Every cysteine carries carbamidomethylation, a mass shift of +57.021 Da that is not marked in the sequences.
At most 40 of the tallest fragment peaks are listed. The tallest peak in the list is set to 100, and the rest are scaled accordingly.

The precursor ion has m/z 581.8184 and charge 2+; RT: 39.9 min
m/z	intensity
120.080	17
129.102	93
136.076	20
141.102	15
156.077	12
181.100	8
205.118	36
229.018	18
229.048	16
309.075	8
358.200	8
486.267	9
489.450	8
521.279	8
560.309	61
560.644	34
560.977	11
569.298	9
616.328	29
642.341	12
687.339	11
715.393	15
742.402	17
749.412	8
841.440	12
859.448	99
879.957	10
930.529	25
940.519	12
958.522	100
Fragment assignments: 205.118 is y2+, 616.328 is b6+, 715.393 is b7+, 358.200 is b7++, 859.448 is b9+, 958.522 is b10+, 841.440 is b9-H2O+, 940.519 is b10-H2O+, 930.529 is a10+
Matches: {"KTTGEVVSGVVS": 0.90}
Molecular formula: C49H87N13O19
Calculated mass: 1161.6241 Da
Matched intensity: 45%
Protein: Cytoskeleton-associated protein 5 (CKAP5, Q14008)
Location: 84-95
Precursor neutral mass: 1161.622 Da
Residues the ladder does not order: K1-V6, S8-G9, V11-S12

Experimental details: Sampled organism(s): Homo sapiens. The sample: material: frontal cortex; clinical group: Alzheimer's disease. enzyme=Lys-N. These are HCD spectra acquired on Orbitrap Eclipse.